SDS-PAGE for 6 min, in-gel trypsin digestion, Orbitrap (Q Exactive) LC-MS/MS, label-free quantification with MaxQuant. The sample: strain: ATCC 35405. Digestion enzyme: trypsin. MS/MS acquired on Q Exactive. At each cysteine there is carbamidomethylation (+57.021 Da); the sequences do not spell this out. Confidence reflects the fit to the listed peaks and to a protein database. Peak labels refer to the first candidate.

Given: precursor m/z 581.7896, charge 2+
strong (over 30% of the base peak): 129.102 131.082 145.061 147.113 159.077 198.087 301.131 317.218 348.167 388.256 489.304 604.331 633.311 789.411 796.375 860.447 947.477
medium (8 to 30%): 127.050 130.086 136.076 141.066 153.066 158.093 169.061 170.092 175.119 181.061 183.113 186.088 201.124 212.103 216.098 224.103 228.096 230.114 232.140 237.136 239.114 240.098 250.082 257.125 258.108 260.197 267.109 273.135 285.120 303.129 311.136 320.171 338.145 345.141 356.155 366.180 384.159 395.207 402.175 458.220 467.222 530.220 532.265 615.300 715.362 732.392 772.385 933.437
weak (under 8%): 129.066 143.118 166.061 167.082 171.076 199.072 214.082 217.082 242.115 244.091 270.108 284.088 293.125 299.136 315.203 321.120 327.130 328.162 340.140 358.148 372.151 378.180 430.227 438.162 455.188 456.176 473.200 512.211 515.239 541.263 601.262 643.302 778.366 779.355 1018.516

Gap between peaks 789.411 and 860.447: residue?
The spacing comes out at 71.036. That corresponds to alanine (A), residue mass 71.037.

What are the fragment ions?
y1 +K = 147.113, y2 +I = 260.197, y3 +G = 317.218, y4 +A = 388.256, y5 +T = 489.304, y6 +D = 604.331, y7 +Q = 732.392, y8 +G = 789.411, y8++ = 395.207, y9 +A = 860.447, y10 +S = 947.477, y11 +A = 1018.516, b2 +GS = 145.061, b3 +A = 216.098, b4 +S = 303.129, y1-H2O = 129.102, y1-NH3 = 130.086, y7-NH3 = 715.362, y8-NH3 = 772.385, b2-H2O = 127.050, b3-H2O = 198.087, b4-H2O = 285.120, b5-H2O = 356.155, internal ASA-H2O = 212.103, internal ASA = 230.114, internal AGQ = 257.125, internal QDT-H2O = 327.130, internal QDT = 345.141, internal AGQD = 372.151

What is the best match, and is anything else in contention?
GSASAGQDTAGIK (99%)
Further peaks fit a co-eluting peptide: EVHYTHYGR [z=2] - y1 = 175.119, y2 = 232.140, b3 = 366.180, y4 = 532.265, y5 = 633.311, y6 = 796.375, y7 = 933.437